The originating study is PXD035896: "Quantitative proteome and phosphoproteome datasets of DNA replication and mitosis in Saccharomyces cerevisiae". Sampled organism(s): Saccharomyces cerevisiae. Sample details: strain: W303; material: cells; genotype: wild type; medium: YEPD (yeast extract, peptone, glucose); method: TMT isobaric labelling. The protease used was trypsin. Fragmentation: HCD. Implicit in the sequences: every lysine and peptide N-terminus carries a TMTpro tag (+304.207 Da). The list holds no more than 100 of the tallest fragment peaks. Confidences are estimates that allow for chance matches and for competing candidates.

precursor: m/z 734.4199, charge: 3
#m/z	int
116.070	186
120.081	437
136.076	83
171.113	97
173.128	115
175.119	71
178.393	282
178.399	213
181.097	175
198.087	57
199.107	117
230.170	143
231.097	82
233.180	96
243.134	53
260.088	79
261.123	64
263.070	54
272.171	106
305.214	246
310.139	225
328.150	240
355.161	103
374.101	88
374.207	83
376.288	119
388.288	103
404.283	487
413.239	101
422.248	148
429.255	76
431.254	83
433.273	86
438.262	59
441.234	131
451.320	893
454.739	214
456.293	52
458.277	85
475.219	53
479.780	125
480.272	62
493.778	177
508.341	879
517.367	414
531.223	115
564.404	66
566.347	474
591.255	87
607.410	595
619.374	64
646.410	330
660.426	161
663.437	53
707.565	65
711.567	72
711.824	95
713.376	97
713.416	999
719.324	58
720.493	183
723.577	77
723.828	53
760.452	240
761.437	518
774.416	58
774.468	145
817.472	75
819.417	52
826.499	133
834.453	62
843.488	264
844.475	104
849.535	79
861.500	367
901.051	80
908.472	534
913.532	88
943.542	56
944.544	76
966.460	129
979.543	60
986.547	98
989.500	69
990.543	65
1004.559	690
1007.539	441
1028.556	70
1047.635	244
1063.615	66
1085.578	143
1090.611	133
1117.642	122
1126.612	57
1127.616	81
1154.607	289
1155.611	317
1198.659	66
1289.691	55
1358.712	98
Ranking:
1) VLEDM(+15.99)VFPTEIVGK	0.99
Modified residues: oxidation on M5 | Theoretical neutral mass: 2200.2310 Da | Mass error: +3.1 ppm | Matched intensity: 46% | Backbone bonds with an ion: 12 of 13 | Protein match: Small ribosomal subunit protein eS7B (RPS7B, P48164) | Location: 125-138 | Protein's organism: Saccharomyces cerevisiae | Measured neutral mass: 2200.238 Da
Fragment ions: 451.320 [y1+] | 508.341 [y2+] | 607.410 [y3+] | 908.472 [b5+] | 761.437 [b4+] | 404.283 [b1+] | 1007.539 [b6+] | 120.081 [imm. F] | 517.367 [b2+] | 646.410 [b3+] | 1155.611 [b7+ isotope] | 1154.607 [b7+] | 305.214 [tag ion] | 1047.635 [y7+] | 328.150 [PTE internal] | 310.139 [PTE-H2O internal] | 720.493 [y4+] | 1090.611 [b7-CH4SO+] | 441.234 [PTEI internal] | 376.288 [a1+] | 844.475 [b5-CH4SO+] | 849.535 [y5+] | 979.543 [a6+] | 1126.612 [a7+] | 943.542 [b6-CH4SO+] | 475.219 [FPTE internal]